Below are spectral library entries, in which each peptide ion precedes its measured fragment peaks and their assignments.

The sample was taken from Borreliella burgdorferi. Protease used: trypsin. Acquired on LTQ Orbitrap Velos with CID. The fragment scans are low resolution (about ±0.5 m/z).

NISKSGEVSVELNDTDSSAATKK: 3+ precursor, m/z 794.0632
454.9 83 y9^2 or y13-H2O^3
512.4 33
518.3 26 y5
565.9 25
569.3 67
588.4 49 y6-NH3
605.2 30 y6
617.2 33
625.9 129 y12^2
672.6 24
681.3 29
689.7 56
690.7 42
692.4 210 y7
693.5 62 y7 M+1
706.8 26
712.7 96
713.5 25
716.5 31 b7
718.4 228 y21^3
719.0 324
736.7 30
739.9 26 y14^2
740.7 26
747.9 27
750.3 26
751.4 30
753.5 39
754.3 39
756.2 115 y22^3
759.7 50
761.5 49
762.3 23
766.1 27
766.9 25
773.3 39
774.6 39
775.4 25
776.3 77
777.1 92
779.2 34
780.1 29
782.5 318
783.3 166
784.1 77
785.1 28
785.8 26
788.3 29
807.5 59 y8
808.4 31 y8 M+1
815.4 56 b8
816.5 44
833.2 88 y16^2
845.2 59
884.3 36
885.5 24
897.7 33
902.6 47 b9
903.5 105
904.5 45
908.4 132 y9
909.5 75 y9 M+1
917.6 26
926.2 226 y18^2
927.1 79
960.2 43
961.2 81
969.6 684 y19^2
970.6 261
1001.5 74 b10
1002.6 46 b10 M+1
1005.5 45 y10-H2O
1016.5 30
1023.5 131 y10
1024.6 103 y10 M+1
1025.6 35
1033.7 270 y20^2
1034.6 118
1059.5 50
1068.3 155
1069.1 87
1077.2 999 y21^2
1078.1 446
1117.8 36
1120.6 55
1121.6 30
1126.8 53
1130.5 140 b11
1131.5 64 b11 M+1
1137.5 250 y11
1138.5 120 y11 M+1
1139.6 31
1233.7 24
1243.7 24 b12
1245.7 25
1250.6 62 y12
1251.6 36 y12 M+1
1379.7 47 y13
1380.7 33 y13 M+1
1472.6 24
Match probability: 99%

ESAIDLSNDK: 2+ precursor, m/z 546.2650
243.2 29
262.3 20
300.3 44
303.4 58
355.3 285
371.3 71
372.4 18
373.4 20
376.4 71
383.3 240 b4-H2O
399.4 33
401.4 22
402.7 24
417.3 16
432.3 25
438.4 37
443.4 20
445.4 19
446.4 23
456.3 17
457.3 33
462.3 26
463.3 421 y4
466.4 19
480.1 22
481.1 16
482.0 21
483.4 35
484.3 17
486.4 20
487.4 21
488.4 30
489.5 18
491.6 22
492.5 18
493.6 16
496.6 22
497.6 69
498.3 247 b5-H2O
499.3 24 b5-H2O M+1
500.4 24
501.5 31
502.3 20
505.1 20
507.0 20
508.0 27
509.6 38
510.4 45
511.4 33
512.6 29
513.3 19
514.0 33
515.1 30
516.2 35 b5
517.1 29
518.2 30
519.2 36
519.9 28
521.3 30
521.9 21
523.1 25
524.0 57
524.9 41
525.9 36
527.3 133
528.3 314
529.5 58
530.6 55
531.4 45
532.1 33
533.6 85
534.4 62
535.2 52
536.6 190
537.4 420 precursor-H2O^2
539.4 90
540.4 76
576.3 225 y5
593.3 19
609.6 23
611.2 251 b6-H2O
612.2 21 b6-H2O M+1
628.7 18
629.5 21
645.1 17
651.1 16
673.4 38
674.4 21
678.6 18
687.7 17
688.5 22
689.6 16
691.3 999 y6
692.4 36 y6 M+1
697.6 20
698.4 59 b7-H2O
712.7 23
716.5 16
804.4 97 y7
875.4 61 y8
Match probability: 99%

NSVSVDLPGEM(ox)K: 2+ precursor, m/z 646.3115
202.1 21 b2
253.3 10
265.3 15
266.2 16
273.1 13
283.2 64 b3-H2O
284.3 34
294.2 29 y2
301.3 213 b3
302.3 24
352.2 33
353.3 14
370.3 37 b4-H2O
371.3 21
388.3 49 b4
423.3 17
424.5 15
451.3 89
452.4 39
468.1 11
469.3 112 b5-H2O
470.3 26
480.3 30 y4
487.3 36 b5
545.9 167 y10^2
559.3 17
577.3 759 y5
578.3 173 y5 M+1
580.2 28
581.2 14
583.4 18
584.4 19
585.3 15
589.5 36 y11^2
598.2 11
601.5 24
602.3 105 b6
603.3 31 b6 M+1
607.2 19
608.3 25
611.9 12
614.4 21
615.0 15
620.1 21
621.0 11
626.2 22
628.6 62
629.3 19
635.1 11
637.3 254 precursor-H2O^2
637.9 141
652.4 14
679.3 140
680.4 70
681.3 16
689.9 29
690.5 145 y6
691.4 55 y6 M+1
696.4 14
697.4 137 b7-H2O
698.4 146 b7-NH3
699.4 41 b7-NH3 M+1
715.4 118 b7
716.4 25 b7 M+1
804.1 13
805.4 519 y7
806.5 166 y7 M+1
852.9 33
853.6 23
904.4 198 y8
905.5 61 y8 M+1
973.4 20 y9-H2O
991.4 999 y9
992.5 378 y9 M+1
993.2 12
998.4 42 b10
999.5 17 b10 M+1
1090.5 115 y10
1091.7 60 y10 M+1
1145.5 25 b11
Match probability: 99%

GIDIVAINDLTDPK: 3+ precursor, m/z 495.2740
244.2 80 y2
251.0 41
279.2 49
297.2 33
307.3 26
309.2 27
311.3 31
312.2 50
313.2 23
324.4 24
351.2 23
359.3 70
363.3 25
367.3 31
371.2 36
379.3 41
381.4 35
385.2 42
389.4 23
391.4 28
392.5 27
393.4 29
394.4 22
395.3 31
397.3 32
398.7 41
399.4 43
401.9 73
407.3 42
409.2 32
410.2 47
414.3 29
415.3 29
419.5 27
421.3 24
423.4 42
424.3 49
425.3 29
431.3 27
432.3 27
433.3 102
434.4 44
435.3 78
436.4 43
437.3 51
438.3 28
439.2 30
441.4 49
447.3 28
448.3 39
449.3 126 y8-H2O^2
450.4 65
451.3 132
452.2 32
453.3 33
454.1 33
455.0 25
457.1 24
458.4 164 y8^2
459.3 218
460.3 164
461.3 30
464.5 23
465.4 33
466.3 24
467.2 28
470.4 36
471.8 29
472.9 27
473.9 24
475.2 111
476.3 340
477.3 999
478.2 170
479.2 26
483.5 69
485.0 95 y9-H2O^2
486.0 202
486.9 77
488.4 69
489.2 32
498.3 25 b5
513.0 65
543.2 98 y10^2
543.9 58
559.3 24
563.4 40
569.3 77 b6
573.3 42 y5
599.7 32
611.5 29
648.2 60
649.0 26
657.4 192 y12^2
682.4 72 b7
688.4 43 y6
743.5 40
802.4 89 y7
803.4 33 y7 M+1
911.4 41
Match probability: 90%

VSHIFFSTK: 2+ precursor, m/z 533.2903
223.3 15
251.3 22
288.3 21
306.4 37
324.3 73 b3
335.3 24 y3
409.5 29
431.5 31
437.3 60 b4
440.5 999 y7^2
441.4 11
466.3 19
467.0 13
473.6 15
474.7 35
475.4 18
479.9 23
482.3 44 y4
484.0 275 y8^2
487.5 17
488.7 21
489.3 12
494.7 15
496.7 20
497.4 21
500.7 35
501.6 12
505.4 10
506.6 38
507.3 11
508.2 11
510.0 10
511.0 19
512.0 19
513.2 32
514.5 69
515.6 189
516.4 43
517.8 20
518.6 22
520.5 19
521.6 26
522.5 12
524.2 256 precursor-H2O^2
524.9 100
526.5 30
527.1 15
584.4 25 b5
629.4 240 y5
630.4 52 y5 M+1
632.6 10
637.7 13
639.1 54
640.0 25
677.7 64
678.4 25
698.7 11
731.4 29 b6
742.4 203 y6
743.5 56 y6 M+1
878.9 12
879.6 49 y7
880.6 20 y7 M+1
901.4 14
919.3 12
966.5 16
Match probability: 99%